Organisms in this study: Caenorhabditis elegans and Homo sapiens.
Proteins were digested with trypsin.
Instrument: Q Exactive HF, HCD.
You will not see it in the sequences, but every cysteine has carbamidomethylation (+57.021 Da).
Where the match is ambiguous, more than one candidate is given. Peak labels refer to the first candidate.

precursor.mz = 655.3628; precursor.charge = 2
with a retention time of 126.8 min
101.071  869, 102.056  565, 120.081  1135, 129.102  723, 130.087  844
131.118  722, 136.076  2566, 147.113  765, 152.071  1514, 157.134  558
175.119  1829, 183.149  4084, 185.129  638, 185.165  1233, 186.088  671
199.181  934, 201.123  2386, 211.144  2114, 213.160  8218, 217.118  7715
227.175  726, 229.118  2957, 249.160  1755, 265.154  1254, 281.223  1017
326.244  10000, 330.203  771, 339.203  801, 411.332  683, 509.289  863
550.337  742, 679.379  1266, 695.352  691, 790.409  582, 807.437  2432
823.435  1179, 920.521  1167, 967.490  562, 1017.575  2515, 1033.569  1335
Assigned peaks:
- 175.119: y1 +R
- 550.337: y4 +VYI
- 679.379: y5 +E
- 807.437: y6 +Q
- 920.521: y7 +L
- 1033.569: y8 +P(ox)
- 790.409: y6-NH3
- 249.160: a2
- 101.071: Imm-Q
- 102.056: Imm-E
- 136.076: Imm-Y
Sequence: LYP(ox)LQEVYIR
Posterior probability: 0.40